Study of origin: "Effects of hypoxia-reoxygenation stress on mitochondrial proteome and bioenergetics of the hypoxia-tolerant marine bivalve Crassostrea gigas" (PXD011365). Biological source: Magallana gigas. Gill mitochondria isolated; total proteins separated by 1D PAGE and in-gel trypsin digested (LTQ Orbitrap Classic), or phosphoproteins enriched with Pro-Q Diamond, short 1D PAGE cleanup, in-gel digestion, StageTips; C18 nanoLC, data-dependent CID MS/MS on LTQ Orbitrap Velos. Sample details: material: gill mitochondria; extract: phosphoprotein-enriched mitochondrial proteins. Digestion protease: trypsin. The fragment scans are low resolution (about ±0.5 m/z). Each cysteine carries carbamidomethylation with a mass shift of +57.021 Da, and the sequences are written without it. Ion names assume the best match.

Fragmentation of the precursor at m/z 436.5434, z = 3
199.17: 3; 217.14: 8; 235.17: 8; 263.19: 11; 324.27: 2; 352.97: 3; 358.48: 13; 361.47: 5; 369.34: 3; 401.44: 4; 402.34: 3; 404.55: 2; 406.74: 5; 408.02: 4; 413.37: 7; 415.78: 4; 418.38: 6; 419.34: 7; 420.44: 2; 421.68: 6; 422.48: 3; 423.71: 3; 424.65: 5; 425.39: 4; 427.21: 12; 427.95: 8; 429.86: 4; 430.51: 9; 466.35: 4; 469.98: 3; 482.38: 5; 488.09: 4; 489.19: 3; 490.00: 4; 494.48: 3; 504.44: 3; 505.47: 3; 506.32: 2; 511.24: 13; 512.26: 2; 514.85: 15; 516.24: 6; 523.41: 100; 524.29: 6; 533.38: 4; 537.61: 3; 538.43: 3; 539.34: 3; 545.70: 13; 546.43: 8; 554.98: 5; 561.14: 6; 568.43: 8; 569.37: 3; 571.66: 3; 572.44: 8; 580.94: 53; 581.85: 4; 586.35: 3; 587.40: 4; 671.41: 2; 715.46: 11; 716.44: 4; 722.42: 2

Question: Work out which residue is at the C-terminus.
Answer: K, that is, lysine.

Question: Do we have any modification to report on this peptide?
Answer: No reportable modification.

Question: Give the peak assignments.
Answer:
466.35: y4
722.42: y6
523.41: y8++
580.94: y9++
263.19: b2
586.35: b4
235.17: a2

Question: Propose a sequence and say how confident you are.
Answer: FDWHQQYVGK (95%)